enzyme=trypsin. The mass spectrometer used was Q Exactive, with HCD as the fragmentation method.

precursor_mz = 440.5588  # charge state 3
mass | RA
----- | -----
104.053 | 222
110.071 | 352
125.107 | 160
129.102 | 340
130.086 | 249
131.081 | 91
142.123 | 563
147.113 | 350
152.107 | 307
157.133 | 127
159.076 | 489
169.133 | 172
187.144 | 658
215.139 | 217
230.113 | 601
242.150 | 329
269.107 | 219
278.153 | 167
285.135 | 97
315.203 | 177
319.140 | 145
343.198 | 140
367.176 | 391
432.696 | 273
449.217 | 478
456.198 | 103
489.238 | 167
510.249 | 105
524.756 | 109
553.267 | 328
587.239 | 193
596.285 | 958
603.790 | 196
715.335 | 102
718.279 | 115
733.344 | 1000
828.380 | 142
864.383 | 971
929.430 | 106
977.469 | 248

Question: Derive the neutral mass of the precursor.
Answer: 1318.655 Da = 3 × (m/z − 1.00728).

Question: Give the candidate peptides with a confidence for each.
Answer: LTGAIMHFGNMK (confident, 99%)

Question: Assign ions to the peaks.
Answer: 733.34 is y6, 864.38 is y7, 596.29 is y5, 187.14 is a2, 230.11 is int. TGA, 159.08 is int. TG, 449.22 is y4, 367.18 is y6 2+, 110.07 is immonium H, 147.11 is y1, 129.10 is y1-H2O, 242.15 is int. GAI, 553.27 is y10 2+, 432.70 is y7 2+, 130.09 is y1-NH3, 977.47 is y8, 104.05 is immonium M, 269.11 is int. MH, 215.14 is b2, 603.79 is y11 2+, 315.20 is a4, 489.24 is y8 2+, 278.15 is y2, 319.14 is int. FGN, 343.20 is b4, 524.76 is y9 2+, 456.20 is int. HFGN, 285.14 is int. HF, 131.08 is int. TG-CO

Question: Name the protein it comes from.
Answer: Myosin-15 (MYH15, Q9Y2K3), residues 344 to 355; number of other genes with the same peptide: 1.

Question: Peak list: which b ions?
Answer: b2 and b4.

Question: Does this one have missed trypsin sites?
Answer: It has none.

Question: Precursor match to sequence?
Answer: By calculation the m/z is 440.5581, which means an error of +1.5 ppm.